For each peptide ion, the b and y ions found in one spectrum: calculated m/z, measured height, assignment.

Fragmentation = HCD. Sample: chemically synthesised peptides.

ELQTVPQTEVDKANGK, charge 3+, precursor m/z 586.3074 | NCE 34
#1 (147.113,27) (y1)
#2 (204.134,12) (y2)
#3 (243.134,8) (b2)
#4 (318.177,6) (y3)
#5 (366.206,3) (y7^2+)
#6 (371.193,3) (b3)
#7 (389.214,10) (y4)
#8 (481.251,6) (y9^2+)
#9 (517.309,13) (y5)
#10 (545.280,5) (y10^2+)
#11 (571.309,4) (b5)
#12 (593.807,100) (y11^2+)
#13 (632.336,12) (y6)
#14 (643.341,12) (y12^2+)
#15 (731.405,11) (y7)
#16 (860.447,7) (y8)
#17 (961.495,30) (y9)
#18 (1186.606,18) (y11)

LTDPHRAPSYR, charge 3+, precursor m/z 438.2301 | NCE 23
#1 (175.119,1) (y1)
#2 (215.139,12) (b2)
#3 (261.637,1) (y4^2+)
#4 (330.166,4) (b3)
#5 (360.693,1) (b6^2+)
#6 (375.206,3) (y6^2+)
#7 (396.212,3) (b7^2+)
#8 (425.214,1) (y3)
#9 (427.219,1) (b4)
#10 (443.736,4) (y7^2+)
#11 (444.738,1) (b8^2+)
#12 (492.262,100) (y8^2+)
#13 (522.267,3) (y4)
#14 (549.776,85) (y9^2+)
#15 (564.278,1) (b5)
#16 (593.304,1) (y5)
#17 (600.299,89) (y10^2+)
#18 (791.416,1) (b7)

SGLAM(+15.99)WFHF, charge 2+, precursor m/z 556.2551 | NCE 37
#1 (145.061,13) (b2)
#2 (166.086,9) (y1)
#3 (258.145,28) (b3)
#4 (303.145,100) (y2)
#5 (329.182,7) (b4)
#6 (450.214,28) (y3)
#7 (636.293,21) (y4)
#8 (783.328,21) (y5)
#9 (854.365,27) (y6)

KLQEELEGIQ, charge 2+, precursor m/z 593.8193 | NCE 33
#1 (147.076,100) (y1)
#2 (242.186,2) (b2)
#3 (260.160,8) (y2)
#4 (314.669,1) (b5^2+)
#5 (317.182,2) (y3)
#6 (370.245,3) (b3)
#7 (435.732,1) (b7^2+)
#8 (446.225,1) (y4)
#9 (464.243,1) (b8^2+)
#10 (499.287,2) (b4)
#11 (559.309,1) (y5)
#12 (628.330,5) (b5)
#13 (741.414,6) (b6)
#14 (870.457,5) (b7)
#15 (927.478,20) (b8)
#16 (1040.562,10) (b9)

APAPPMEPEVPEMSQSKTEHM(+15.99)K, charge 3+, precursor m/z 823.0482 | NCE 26
#1 (147.113,11) (y1)
#2 (169.097,50) (b2)
#3 (240.134,33) (b3)
#4 (294.148,20) (y2)
#5 (337.187,14) (b4)
#6 (546.261,10) (y9^2+)
#7 (611.781,22) (y10^2+)
#8 (694.323,18) (b7)
#9 (724.829,36) (y12^2+)
#10 (774.363,10) (y13^2+)
#11 (791.376,12) (b8)
#12 (887.411,75) (y15^2+)
#13 (920.418,12) (b9)
#14 (951.932,18) (y16^2+)
#15 (954.448,11) (b18^2+)
#16 (1004.483,10) (y8)
#17 (1017.452,11) (y17^2+)
#18 (1019.487,19) (b10)
#19 (1065.979,88) (y18^2+)
#20 (1091.515,21) (y9)
#21 (1114.505,100) (y19^2+)
#22 (1150.024,53) (y20^2+)
#23 (1245.582,12) (b12)
#24 (1448.651,25) (y12)

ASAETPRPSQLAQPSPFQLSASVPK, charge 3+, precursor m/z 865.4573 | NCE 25
#1 (147.113,2) (y1)
#2 (159.076,5) (b2)
#3 (230.114,3) (b3)
#4 (244.166,34) (y2)
#5 (343.234,3) (y3)
#6 (357.182,1) (b7^2+)
#7 (359.156,9) (b4)
#8 (430.266,3) (y4)
#9 (460.204,13) (b5)
#10 (501.303,4) (y5)
#11 (513.254,15) (b10^2+)
#12 (537.303,44) (y10^2+)
#13 (569.796,36) (b11^2+)
#14 (580.819,4) (y11^2+)
#15 (588.335,11) (y6)
#16 (605.315,38) (b12^2+)
#17 (629.346,93) (y12^2+)
#18 (669.344,44) (b13^2+)
#19 (693.375,9) (y13^2+)
#20 (701.419,7) (y7)
#21 (713.358,10) (b7)
#22 (717.870,5) (b14^2+)
#23 (761.386,8) (b15^2+)
#24 (785.435,4) (y15^2+)
#25 (810.410,3) (b8)
#26 (829.478,6) (y8)
#27 (897.442,3) (b9)
#28 (947.476,1) (b18^2+)
#29 (976.546,4) (y9)
#30 (1004.018,2) (b19^2+)
#31 (1025.501,15) (b10)
#32 (1047.534,2) (b20^2+)
#33 (1068.084,9) (y20^2+)
#34 (1073.599,36) (y10)
#35 (1118.608,5) (y21^2+)
#36 (1138.585,13) (b11)
#37 (1160.631,10) (y11)
#38 (1183.129,3) (y22^2+)
#39 (1209.622,36) (b12)
#40 (1218.648,3) (y23^2+)
#41 (1257.684,100) (y12)
#42 (1337.681,55) (b13)
#43 (1385.742,6) (y13)
#44 (1456.779,2) (y14)
#45 (1521.766,5) (b15)

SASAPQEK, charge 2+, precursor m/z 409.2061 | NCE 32
#1 (147.113,5) (y1)
#2 (159.076,43) (b2)
#3 (246.108,6) (b3)
#4 (251.137,11) (y4^2+)
#5 (276.155,11) (y2)
#6 (286.656,1) (y5^2+)
#7 (404.214,5) (y3)
#8 (414.198,2) (b5)
#9 (501.267,100) (y4)
#10 (572.304,14) (y5)
#11 (659.336,48) (y6)
#12 (730.373,4) (y7)

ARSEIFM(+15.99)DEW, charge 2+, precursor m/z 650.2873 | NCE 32
#1 (205.097,92) (y1)
#2 (228.146,5) (b2)
#3 (334.140,4) (y2)
#4 (352.690,7) (b6^2+)
#5 (426.208,12) (b7^2+)
#6 (444.220,58) (b4)
#7 (483.721,6) (b8^2+)
#8 (557.304,91) (b5)
#9 (596.202,4) (y4)
#10 (704.373,100) (b6)
#11 (743.271,3) (y5)
#12 (851.408,50) (b7)
#13 (966.435,78) (b8)
#14 (1095.478,88) (b9)

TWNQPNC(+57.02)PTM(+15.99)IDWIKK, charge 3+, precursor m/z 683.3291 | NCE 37
#1 (147.113,50) (y1)
#2 (275.208,45) (y2)
#3 (288.134,100) (b2)
#4 (388.292,16) (y3)
#5 (402.177,16) (b3)
#6 (530.236,6) (b4)
#7 (574.371,19) (y4)
#8 (689.398,8) (y5)
#9 (759.876,8) (y12^2+)
#10 (802.482,16) (y6)
#11 (949.518,8) (y7)
#12 (1050.565,6) (y8)
#13 (1147.618,37) (y9)

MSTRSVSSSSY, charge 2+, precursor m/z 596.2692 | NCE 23
#1 (182.081,88) (y1)
#2 (219.080,9) (b2)
#3 (269.113,100) (y2)
#4 (320.127,10) (b3)
#5 (356.145,19) (y3)
#6 (375.184,2) (b7^2+)
#7 (418.700,4) (b8^2+)
#8 (443.177,11) (y4)
#9 (462.216,14) (b9^2+)
#10 (476.229,6) (b4)
#11 (505.732,29) (b10^2+)
#12 (530.209,22) (y5)
#13 (563.261,3) (b5)
#14 (662.329,50) (b6)
#15 (716.310,3) (y7)
#16 (749.361,38) (b7)
#17 (836.393,47) (b8)
#18 (872.411,4) (y8)
#19 (923.425,95) (b9)
#20 (973.458,13) (y9)
#21 (1010.457,89) (b10)
#22 (1060.491,14) (y10)